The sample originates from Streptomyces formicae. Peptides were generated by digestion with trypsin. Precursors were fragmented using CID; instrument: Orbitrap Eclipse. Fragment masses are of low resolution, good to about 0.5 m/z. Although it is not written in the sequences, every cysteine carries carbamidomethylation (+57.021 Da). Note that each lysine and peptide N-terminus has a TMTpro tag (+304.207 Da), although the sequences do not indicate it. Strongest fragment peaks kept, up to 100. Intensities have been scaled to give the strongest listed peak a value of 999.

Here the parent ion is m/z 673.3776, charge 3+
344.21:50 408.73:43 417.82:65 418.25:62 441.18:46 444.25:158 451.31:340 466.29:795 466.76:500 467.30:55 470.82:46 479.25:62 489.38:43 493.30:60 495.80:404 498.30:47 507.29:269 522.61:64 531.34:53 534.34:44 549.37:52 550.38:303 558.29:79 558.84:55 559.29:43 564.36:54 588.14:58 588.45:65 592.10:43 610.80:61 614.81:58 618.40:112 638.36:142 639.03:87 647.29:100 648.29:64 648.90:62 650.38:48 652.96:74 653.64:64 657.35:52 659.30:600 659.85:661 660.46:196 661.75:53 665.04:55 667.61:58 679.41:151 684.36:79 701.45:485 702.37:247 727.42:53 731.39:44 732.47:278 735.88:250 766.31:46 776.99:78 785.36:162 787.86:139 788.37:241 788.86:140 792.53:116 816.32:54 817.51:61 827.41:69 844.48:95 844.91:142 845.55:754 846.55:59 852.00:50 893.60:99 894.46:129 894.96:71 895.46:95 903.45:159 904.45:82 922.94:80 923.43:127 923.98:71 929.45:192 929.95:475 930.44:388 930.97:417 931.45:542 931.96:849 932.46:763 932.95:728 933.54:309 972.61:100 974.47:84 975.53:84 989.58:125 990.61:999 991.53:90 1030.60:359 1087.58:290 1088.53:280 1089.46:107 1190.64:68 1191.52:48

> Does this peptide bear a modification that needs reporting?
None to report.

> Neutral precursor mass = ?
The value is 2017.111 Da, the product of (m/z − 1.00728) and 3.

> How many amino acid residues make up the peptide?
Number of residues: 15.

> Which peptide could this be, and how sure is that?
1. LLREDLASDQELVGR: 0.99

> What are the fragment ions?
418.25 → b1
444.25 → y4
466.29 → b5++
531.34 → b2
659.85 → b9++
701.45 → y6
702.37 → y6 iso1
787.86 → b11++
844.91 → b12++
894.46 → b13++
903.45 → y8
904.45 → y8 iso1
922.94 → b14++
931.45 → b5
974.47 → y9
1087.58 → y10

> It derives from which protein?
non-specific serine/threonine protein kinase (KY5_3133c, A0A291Q8W1), residues 37 to 51; number of other genes with the same peptide: 1.